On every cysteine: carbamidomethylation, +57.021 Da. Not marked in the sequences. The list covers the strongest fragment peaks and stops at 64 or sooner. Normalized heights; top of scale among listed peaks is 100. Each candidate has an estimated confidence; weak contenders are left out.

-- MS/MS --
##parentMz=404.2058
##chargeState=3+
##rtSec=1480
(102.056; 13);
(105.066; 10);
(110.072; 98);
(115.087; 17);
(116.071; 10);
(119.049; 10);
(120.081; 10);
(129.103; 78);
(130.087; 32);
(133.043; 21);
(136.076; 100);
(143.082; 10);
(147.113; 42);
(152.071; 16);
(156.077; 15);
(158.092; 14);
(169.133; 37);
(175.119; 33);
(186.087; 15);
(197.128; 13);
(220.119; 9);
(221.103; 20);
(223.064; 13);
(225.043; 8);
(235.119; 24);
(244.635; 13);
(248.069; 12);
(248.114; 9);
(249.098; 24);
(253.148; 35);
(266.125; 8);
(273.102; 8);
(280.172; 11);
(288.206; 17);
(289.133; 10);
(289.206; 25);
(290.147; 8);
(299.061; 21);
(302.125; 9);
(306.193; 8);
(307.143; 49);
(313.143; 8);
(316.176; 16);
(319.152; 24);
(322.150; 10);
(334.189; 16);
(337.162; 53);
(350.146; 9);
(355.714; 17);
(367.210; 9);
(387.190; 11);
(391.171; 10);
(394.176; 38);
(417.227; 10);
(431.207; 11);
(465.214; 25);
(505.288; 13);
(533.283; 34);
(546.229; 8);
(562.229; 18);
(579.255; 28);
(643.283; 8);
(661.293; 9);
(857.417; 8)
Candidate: AQHPVVNASCK, secure, 99%
Calculated monoisotopic mass: 1209.5924 Da; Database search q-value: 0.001; Measured neutral mass: 1209.596 Da; Specificity: one end was not made by the enzyme
Peaks accounted for:
m/z 110.072: H immonium
m/z 129.103: y1-H2O
m/z 130.087: y1-NH3
m/z 133.043: C(cam) immonium
m/z 147.113: y1
m/z 289.133: y2-H2O
m/z 307.143: y2
m/z 319.152: b3-H2O
m/z 334.189: HPV internal
m/z 337.162: b3
m/z 394.176: y3
m/z 465.214: y4
m/z 505.288: a5
m/z 533.283: b5
m/z 562.229: y5-NH3
m/z 579.255: y5
m/z 661.293: y6-NH3
m/z 857.417: y8-NH3

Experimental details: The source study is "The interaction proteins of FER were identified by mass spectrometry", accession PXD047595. Species: Arabidopsis thaliana. Recorded for this sample: genotype: FER-GFP transgenic; treatment: FER-GFP pull-down. The enzyme used for digestion was trypsin. Fragmentation was carried out by HCD, with Q Exactive Plus as the instrument.